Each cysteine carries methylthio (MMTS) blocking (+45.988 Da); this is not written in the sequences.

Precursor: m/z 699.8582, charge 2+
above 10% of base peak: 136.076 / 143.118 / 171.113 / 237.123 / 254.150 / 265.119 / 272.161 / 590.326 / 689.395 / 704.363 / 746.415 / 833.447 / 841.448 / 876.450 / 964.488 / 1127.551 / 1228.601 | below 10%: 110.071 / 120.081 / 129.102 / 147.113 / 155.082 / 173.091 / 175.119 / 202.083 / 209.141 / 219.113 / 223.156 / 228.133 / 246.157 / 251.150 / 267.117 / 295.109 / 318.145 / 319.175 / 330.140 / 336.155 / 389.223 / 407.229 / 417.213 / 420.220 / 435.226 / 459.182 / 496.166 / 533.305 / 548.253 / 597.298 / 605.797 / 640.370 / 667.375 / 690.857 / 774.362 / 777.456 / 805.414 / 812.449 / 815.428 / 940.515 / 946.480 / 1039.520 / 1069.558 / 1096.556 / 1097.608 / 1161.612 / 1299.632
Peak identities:
* 175.119 = y1 +R
* 319.175 = y3 +GS
* 420.220 = y4 +T
* 533.305 = y5 +L
* 590.326 = y6 +G
* 689.395 = y7 +V
* 746.415 = y8 +G
* 833.447 = y9 +S
* 964.488 = y10 +M
* 1127.551 = y11 +Y
* 1228.601 = y12 +T
* 1299.632 = y13 +A
* 171.113 = b2 +VA
* 272.161 = b3 +T
* 435.226 = b4 +Y
* 946.480 = y10-H2O
* 605.797 = y12-H2O 2+
* 254.150 = b3-H2O
* 417.213 = b4-H2O
* 548.253 = b5-H2O
* 143.118 = a2
* 407.229 = a4
* 690.857 = precursor-H2O 2+
* 155.082 = internal AT-H2O
* 173.091 = internal AT
* 237.123 = internal TY-CO
* 265.119 = internal TY
* 267.117 = internal YM-CO
* 295.109 = internal YM
* 318.145 = internal ATY-H2O
* 336.155 = internal ATY
* 136.076 = imm(Y)
Leading candidate: VATYMSGVGLTGSR - 99%
Modifications: none | Formula: C59H99N17O20S | Error: +3.2 ppm | Share of listed intensity explained: 75% | Cleavages seen: 12 of 13 | Protein: Uridine diphosphate glucose pyrophosphatase NUDT14 (Nudt14, D4A1D4) | Observed mass: 1397.702 Da

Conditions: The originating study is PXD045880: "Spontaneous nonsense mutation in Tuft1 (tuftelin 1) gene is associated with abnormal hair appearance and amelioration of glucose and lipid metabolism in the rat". Biological source: Rattus norvegicus. Conditions of this sample: strain: BXH6 recombinant inbred; material: liver; genotype: wild type. Protein digestion was performed with trypsin. Instrument: Orbitrap Exploris 480; fragmentation: HCD.